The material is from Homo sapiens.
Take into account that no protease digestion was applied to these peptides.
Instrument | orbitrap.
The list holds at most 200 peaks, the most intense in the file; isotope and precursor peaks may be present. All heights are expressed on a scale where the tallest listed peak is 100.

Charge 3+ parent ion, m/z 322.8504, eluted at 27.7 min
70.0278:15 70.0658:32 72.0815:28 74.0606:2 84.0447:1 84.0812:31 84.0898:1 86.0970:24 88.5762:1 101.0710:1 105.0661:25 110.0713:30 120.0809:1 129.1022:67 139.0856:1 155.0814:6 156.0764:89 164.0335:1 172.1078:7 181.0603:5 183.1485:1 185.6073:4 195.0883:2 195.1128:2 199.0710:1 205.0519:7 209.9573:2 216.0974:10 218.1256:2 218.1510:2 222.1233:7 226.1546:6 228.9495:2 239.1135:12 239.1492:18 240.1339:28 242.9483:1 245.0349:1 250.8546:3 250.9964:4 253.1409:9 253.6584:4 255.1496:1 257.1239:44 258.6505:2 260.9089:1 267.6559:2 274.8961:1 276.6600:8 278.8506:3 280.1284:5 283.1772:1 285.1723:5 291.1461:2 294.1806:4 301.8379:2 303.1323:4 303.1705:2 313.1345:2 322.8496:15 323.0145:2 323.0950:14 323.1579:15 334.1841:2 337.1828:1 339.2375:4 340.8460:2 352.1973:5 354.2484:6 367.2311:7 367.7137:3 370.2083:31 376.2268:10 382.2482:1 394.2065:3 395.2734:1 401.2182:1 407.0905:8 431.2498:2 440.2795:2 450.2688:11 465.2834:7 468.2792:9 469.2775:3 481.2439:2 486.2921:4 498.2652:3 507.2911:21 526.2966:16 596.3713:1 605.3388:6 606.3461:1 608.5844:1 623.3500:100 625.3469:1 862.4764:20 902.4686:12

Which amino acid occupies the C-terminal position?
It is histidine (H).

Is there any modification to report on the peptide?
None to report.

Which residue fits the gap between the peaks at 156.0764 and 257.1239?
The gap equals 101.0475 and corresponds to threonine (T), which has a residue mass of 101.0477.

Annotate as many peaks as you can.
156.0764 y1
257.1239 y2
370.2083 y3
185.6073 y3++
526.2966 y5
623.3500 y6
376.2268 y7++
216.0974 b2
498.2652 b5
239.1135 y2-H2O
352.1973 y3-H2O
605.3388 y6-H2O
303.1705 y6-H2O++
367.7137 y7-NH3++
862.4764 y8-NH3
431.2498 y8-H2O++
199.0710 b2-NH3
481.2439 b5-NH3
322.8496 precursor+++
155.0814 int. PG
226.1546 int. KP
283.1772 int. KPG
367.2311 int. PGVL
468.2792 int. PGVLT
70.0658 imm P
72.0815 imm V
74.0606 imm T
84.0447 imm Q-NH3
84.0812 imm K-NH3
86.0970 imm L/I
101.0710 imm Q
110.0713 imm H
606.3461 y6-H2O M+1

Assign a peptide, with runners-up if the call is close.
SQKPGVLTH, probability 99%

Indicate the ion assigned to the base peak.
The m/z 623.3500 peak is y6, meaning the last 6 residues (PGVLTH), charge 1+.